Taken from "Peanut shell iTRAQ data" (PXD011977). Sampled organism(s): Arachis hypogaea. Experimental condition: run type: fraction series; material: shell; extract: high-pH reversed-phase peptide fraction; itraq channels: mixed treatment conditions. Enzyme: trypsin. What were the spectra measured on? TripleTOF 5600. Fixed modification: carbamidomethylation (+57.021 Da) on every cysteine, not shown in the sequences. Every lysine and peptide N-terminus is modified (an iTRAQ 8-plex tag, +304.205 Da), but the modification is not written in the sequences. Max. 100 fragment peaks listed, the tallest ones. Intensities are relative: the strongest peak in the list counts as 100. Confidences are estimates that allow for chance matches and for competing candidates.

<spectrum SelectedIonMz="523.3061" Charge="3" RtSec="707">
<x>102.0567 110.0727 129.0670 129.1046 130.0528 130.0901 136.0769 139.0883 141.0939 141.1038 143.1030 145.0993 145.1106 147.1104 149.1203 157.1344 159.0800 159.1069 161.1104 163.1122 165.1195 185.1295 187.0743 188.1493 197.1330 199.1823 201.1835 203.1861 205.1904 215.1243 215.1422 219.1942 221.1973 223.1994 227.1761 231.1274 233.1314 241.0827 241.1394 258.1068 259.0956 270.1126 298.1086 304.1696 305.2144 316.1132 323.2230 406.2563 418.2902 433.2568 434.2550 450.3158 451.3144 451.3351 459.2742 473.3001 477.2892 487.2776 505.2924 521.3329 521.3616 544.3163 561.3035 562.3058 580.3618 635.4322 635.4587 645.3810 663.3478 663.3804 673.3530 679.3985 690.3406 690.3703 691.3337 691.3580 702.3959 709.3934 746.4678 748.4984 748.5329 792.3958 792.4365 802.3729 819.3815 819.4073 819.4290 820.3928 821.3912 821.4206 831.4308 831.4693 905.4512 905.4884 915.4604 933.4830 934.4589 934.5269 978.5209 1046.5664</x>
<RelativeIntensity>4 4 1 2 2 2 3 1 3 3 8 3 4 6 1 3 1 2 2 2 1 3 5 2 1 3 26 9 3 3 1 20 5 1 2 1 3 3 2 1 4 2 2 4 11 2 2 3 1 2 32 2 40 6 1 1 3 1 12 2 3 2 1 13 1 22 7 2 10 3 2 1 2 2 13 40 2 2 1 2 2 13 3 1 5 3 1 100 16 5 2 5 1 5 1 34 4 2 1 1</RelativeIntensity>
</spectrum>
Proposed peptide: EAGEEIIAK, probability 99%
PTMs: only the fixed ones; Elemental formula: C55[13C]14H118N16[15N]2O22; Calculated mass: 1566.9078 Da; Error: -7.2 ppm; Cleavages seen: 8 of 8; Organism: Arachis hypogaea; Measured neutral mass: 1566.896 Da; Residues whose order the peaks leave open: none
Annotated peaks:
129.0670,internal AG
157.1344,internal IA-CO
185.1295,internal IA
199.1823,internal II-CO
227.1761,internal II
258.1068,internal AGE
305.2144,whole tag
316.1132,internal GEE
406.2563,a1+
434.2550,b1+
451.3144,y1+
477.2892,a2+
487.2776,b2-H2O+
505.2924,b2+
562.3058,b3+
635.4322,y3+
673.3530,b4-H2O+
691.3580,b4+
748.5329,y4+
802.3729,b5-H2O+
820.3928,b5+
821.3912,b5+ 13C
905.4884,a6+
915.4604,b6-H2O+
933.4830,b6+
1046.5664,b7+